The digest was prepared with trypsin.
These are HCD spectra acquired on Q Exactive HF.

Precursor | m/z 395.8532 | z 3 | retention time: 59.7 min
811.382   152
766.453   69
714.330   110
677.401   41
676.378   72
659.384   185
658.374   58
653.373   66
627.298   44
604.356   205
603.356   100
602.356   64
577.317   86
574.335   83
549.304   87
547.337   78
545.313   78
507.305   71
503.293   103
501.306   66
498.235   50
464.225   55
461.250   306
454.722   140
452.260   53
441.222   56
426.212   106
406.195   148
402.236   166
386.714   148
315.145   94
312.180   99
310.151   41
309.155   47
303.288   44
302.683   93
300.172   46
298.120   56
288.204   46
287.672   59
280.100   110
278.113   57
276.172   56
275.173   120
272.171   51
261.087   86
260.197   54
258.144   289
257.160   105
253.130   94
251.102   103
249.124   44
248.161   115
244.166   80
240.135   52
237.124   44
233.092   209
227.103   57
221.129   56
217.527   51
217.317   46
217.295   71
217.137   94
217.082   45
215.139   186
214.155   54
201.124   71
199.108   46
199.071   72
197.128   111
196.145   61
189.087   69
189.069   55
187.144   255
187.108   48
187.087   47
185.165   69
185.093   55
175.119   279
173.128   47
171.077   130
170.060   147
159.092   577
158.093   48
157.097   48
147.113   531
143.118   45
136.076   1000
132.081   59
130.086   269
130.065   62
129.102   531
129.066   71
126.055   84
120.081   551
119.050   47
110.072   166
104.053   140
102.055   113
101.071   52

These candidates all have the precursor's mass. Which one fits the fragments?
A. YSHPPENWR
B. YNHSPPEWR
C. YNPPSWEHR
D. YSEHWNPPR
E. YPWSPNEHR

Choice C, YNPPSWEHR. Matched b and y ion counts: 2 for A, 3 for B, 9 for C, 3 for D and 3 for E.

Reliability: 0.99
Assigned peaks:
- E immonium, 102.055
- H immonium, 110.072
- Y immonium, 136.076
- y1-NH3, 158.093
- W immonium, 159.092
- y1, 175.119
- b2-NH3, 261.087
- b2, 278.113
- int NPP, 309.155
- y2, 312.180
- y6++, 406.195
- y3, 441.222
- y7++, 454.722
- y4, 627.298
- y5, 714.330
- y6, 811.382